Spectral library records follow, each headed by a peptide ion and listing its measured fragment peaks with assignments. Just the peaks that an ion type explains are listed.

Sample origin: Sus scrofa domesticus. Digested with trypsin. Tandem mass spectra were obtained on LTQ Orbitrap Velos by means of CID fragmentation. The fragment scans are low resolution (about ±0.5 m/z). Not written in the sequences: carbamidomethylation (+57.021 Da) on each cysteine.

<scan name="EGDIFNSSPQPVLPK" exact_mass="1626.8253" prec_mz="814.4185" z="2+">
<peak_mz>865.59 778.46 1066.51 952.57 1384.70 1213.68 553.33 1067.62 244.31 779.46 1075.50 357.35 953.56 1271.59 1272.66 833.35 1366.65 745.40 866.62 1367.79 832.44 562.31 544.19 387.29 1385.66 658.29 834.40 554.45 358.29 676.31 397.30 850.41 1048.69</peak_mz>
<RelativeIntensity>1000 973 794 753 631 610 536 354 329 329 321 303 229 216 196 195 177 172 159 157 155 132 128 126 122 117 114 108 106 92 87 79 73</RelativeIntensity>
<assignment>"y8" "y7" "y10" "y9" "b13" "y11" "y5" "y10+i" "y2" "y7+i" "b10" "y3" "y9+i" "b12" "b12+i" "b8-NH3" "b13-H2O" "b7-H2O" "y8+i" "b13-H2O+i" "b8-H2O" "b5" "b5-H2O" "a4" "b13+i" "b6-H2O" "b8-NH3+i" "y5+i" "y3+i" "b6" "b4-H2O" "b8" "y10-H2O"</assignment>
</scan>
Reliability: confident, 99%

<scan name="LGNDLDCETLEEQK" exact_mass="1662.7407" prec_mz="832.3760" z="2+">
<peak_mz>1151.50 1036.43 1152.48 533.24 747.43 1037.46 876.47 646.48 628.36 386.26 1264.64 515.24 748.43 1379.67 1018.54 400.34 404.22 383.16 1380.72 1113.64 858.45 534.20 1260.66 1243.55 877.46 917.54 1131.53 485.32 610.47 1133.56 258.31 513.35 1389.63 1517.61 647.42 1132.51 382.26 275.29 1390.68</peak_mz>
<RelativeIntensity>1000 696 602 490 483 430 285 282 229 220 217 205 195 161 143 141 141 132 127 116 110 100 97 91 89 87 83 76 73 72 71 68 65 62 61 58 58 54 54</RelativeIntensity>
<assignment>"y9" "y8" "y9+i" "y4" "y6" "y8+i" "y7" "y5" "b6" "y3-H2O" "y10" "y4-H2O" "y6+i" "y11" "b9 or y8-H2O" "b4" "y3" "b4-NH3" "y11+i" "b10-H2O" "y7-H2O" "y4+i" "b11" "b11-NH3" "y7+i" "b8" "b10" "a5" "b6-H2O" "y9-H2O" "y2-NH3" "b5" "b12" "b13" "y5+i" "b10+i" "b4-H2O" "y2" "b12+i"</assignment>
</scan>
Reliability: confident, 99%